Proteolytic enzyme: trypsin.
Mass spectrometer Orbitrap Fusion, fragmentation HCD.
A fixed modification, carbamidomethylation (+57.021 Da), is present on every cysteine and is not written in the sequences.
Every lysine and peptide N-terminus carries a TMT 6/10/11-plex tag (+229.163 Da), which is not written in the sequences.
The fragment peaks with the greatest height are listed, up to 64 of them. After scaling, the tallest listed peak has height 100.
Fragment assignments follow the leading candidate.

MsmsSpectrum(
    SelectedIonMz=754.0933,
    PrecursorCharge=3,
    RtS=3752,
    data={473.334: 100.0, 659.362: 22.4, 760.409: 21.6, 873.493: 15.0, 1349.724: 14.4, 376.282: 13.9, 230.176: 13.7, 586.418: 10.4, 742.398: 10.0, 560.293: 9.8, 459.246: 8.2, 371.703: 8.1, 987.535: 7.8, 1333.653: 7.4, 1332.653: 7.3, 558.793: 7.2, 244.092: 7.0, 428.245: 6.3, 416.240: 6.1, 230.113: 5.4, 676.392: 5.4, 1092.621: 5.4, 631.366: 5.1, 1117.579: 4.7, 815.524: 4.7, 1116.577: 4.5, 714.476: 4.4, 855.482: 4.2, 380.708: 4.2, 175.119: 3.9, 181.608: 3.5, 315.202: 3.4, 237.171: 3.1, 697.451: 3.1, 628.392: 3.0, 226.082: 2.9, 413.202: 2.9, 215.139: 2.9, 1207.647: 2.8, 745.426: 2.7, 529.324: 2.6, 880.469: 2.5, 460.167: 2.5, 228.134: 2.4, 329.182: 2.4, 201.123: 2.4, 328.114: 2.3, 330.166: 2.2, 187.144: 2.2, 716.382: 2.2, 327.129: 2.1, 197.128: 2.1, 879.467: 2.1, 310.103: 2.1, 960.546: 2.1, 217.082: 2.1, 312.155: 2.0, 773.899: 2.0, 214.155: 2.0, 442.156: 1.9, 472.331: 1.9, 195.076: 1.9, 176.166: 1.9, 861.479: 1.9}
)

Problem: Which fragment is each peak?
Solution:
- 376.282: y1 +K
- 473.334: y2 +P
- 237.171: y2^2
- 586.418: y3 +I
- 714.476: y4 +Q
- 815.524: y5 +T
- 459.246: b3 +GGD
- 560.293: b4 +T
- 659.362: b5 +V
- 760.409: b6 +T
- 873.493: b7 +L
- 987.535: b8 +N
- 1116.577: b9 +E
- 1332.653: b11 +TD
- 697.451: y4-17
- 742.398: b6-18
- 855.482: b7-18
- 631.366: a5
- 187.144: internal TL-28
- 197.128: internal TL-18
- 201.123: internal TV
- 215.139: internal TL
- 217.082: internal DT
- 226.082: internal NE-18
- 228.134: internal LN
- 230.113: internal TQ
- 244.092: internal NE
- 312.155: internal TDL-18
- 329.182: internal TLN
- 330.166: internal TDL
- 1117.579: b9 13C
- 1333.653: b11 13C

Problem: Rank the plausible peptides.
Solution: GGDTVTLNETDLTQIPK - 99%

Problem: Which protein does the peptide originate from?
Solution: Acid stress chaperone HdeB (hdeB, P0AET2), residues 66 to 82.